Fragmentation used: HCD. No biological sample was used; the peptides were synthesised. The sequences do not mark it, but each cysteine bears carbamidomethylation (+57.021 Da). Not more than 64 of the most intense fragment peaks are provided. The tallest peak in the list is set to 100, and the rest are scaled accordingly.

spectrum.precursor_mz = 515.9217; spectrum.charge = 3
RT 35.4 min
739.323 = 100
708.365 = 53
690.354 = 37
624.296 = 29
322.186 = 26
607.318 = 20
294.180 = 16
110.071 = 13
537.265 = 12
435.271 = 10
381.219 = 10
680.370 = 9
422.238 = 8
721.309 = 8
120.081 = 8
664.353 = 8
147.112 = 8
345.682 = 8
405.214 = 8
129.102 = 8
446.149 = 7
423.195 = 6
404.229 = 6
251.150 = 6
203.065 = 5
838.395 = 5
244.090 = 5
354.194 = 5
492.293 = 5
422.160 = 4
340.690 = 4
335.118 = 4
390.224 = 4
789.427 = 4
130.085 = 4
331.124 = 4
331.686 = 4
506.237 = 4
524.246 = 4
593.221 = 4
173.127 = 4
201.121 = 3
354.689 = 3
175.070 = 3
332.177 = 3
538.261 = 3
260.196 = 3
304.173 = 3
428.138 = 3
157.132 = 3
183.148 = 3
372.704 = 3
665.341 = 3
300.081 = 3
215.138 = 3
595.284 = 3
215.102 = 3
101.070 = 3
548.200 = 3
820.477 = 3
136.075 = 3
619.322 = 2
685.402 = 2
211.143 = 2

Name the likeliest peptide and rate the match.
ALHLGDTVDSDQFK
P(correct): 99%

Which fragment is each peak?
101.07: immonium Q; 110.07: immonium H; 120.08: immonium F; 129.10: y1-H2O; 130.09: y1-NH3; 147.11: y1; 157.13: a2; 173.13: internal-TV-CO; 175.07: internal-DS-CO; 201.12: internal-TV; 203.07: internal-DS; 215.10: internal-VD; 244.09: internal-DQ; 251.15: internal-LH; 294.18: y2; 304.17: b3-H2O; 322.19: b3; 331.12: internal-SDQ; 345.68: b7-H2O^2; 354.69: b7^2; 404.23: y3-H2O; 405.21: y3-NH3; 422.24: y3; 423.20: internal-HLGD; 435.27: b4; 446.15: internal-DSDQ; 492.29: b5; 537.27: y4; 607.32: b6; 624.30: y5; 680.37: a7; 690.35: b7-H2O; 708.37: b7; 721.31: y6-H2O; 739.32: y6; 789.43: b8-H2O; 838.40: y7

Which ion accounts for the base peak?
m/z 739.323 is y6: the last 6 residues (DSDQFK), charge 1+.

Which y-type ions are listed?
y1, y2, y3, y4, y5, y6 and y7.

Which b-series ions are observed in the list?
b3, b4, b5, b6 and b7.